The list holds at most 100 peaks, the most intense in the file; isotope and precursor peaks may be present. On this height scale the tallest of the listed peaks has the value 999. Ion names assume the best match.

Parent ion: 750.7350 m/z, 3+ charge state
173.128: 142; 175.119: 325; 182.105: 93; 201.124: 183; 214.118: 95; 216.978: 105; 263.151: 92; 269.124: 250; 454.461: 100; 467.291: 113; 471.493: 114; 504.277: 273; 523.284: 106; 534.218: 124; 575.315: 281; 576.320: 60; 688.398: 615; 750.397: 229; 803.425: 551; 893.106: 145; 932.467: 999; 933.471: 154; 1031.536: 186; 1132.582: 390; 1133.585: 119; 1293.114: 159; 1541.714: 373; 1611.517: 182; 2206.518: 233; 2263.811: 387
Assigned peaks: y1 +R = 175.119; y4 +SIE = 504.277; y5 +A = 575.315; y6 +L = 688.398; y7 +D = 803.425; y8 +E = 932.467; y9 +V = 1031.536; y10 +T = 1132.582; b2 +VN = 214.118; SI-CO internal = 173.128; SI internal = 201.124; y5 isotope = 576.320; y8 isotope = 933.471; y10 isotope = 1133.585
Best match: VNSIVDLYTLTVEDLASIER (90%)
Mods: none; Chemical formula: C99H164N24O35; Matched intensity: 61%; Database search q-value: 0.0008; Observed mass: 2249.183 Da

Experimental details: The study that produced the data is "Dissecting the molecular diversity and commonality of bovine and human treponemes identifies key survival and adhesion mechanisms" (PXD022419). The sample: organism: Treponema phagedenis; material: cell pellet. The peptides result from digestion with trypsin. Analysis was carried out on Q Exactive.